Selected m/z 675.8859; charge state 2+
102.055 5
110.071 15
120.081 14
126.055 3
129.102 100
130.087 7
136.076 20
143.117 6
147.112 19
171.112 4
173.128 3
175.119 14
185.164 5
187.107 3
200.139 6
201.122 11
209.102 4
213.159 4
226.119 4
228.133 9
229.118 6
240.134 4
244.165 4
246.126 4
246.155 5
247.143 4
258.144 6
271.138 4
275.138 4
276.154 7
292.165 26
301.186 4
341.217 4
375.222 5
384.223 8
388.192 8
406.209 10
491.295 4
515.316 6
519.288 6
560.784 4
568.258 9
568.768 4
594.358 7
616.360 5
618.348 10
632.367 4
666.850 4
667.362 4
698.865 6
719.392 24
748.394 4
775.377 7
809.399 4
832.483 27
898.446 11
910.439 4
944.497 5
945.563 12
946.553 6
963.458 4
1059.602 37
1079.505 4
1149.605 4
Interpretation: YKNIITGSVVEK
Estimated confidence: very high, 99%
Monoisotopic mass: 1349.7555 Da; Error: +1.3 ppm; Share of listed intensity explained: 66%; Bond coverage: 9 of 11; Neutral mass: 1349.757 Da; Stretches of unproven order: G7-V9
Assigned peaks: 147.112 (y1+), 276.154 (y2+), 375.222 (y3+), 618.348 (y6+), 719.392 (y7+), 832.483 (y8+), 945.563 (y9+), 1059.602 (y10+), 594.358 (y11++), 292.165 (b2+), 406.209 (b3+), 519.288 (b4+), 632.367 (b5+), 129.102 (y1-H2O+), 130.087 (y1-NH3+), 258.144 (y2-H2O+), 275.138 (b2-NH3+), 388.192 (b3-H2O+), 491.295 (a4+), 667.362 (p-NH3++), 187.107 (int(SV)), 200.139 (int(NI-CO)), 201.122 (int(VE-CO)), 228.133 (int(NI)), 229.118 (int(VE)), 341.217 (int(NII)), 102.055 (immonium E), 136.076 (immonium Y)

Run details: Proteins were subjected to digestion with trypsin.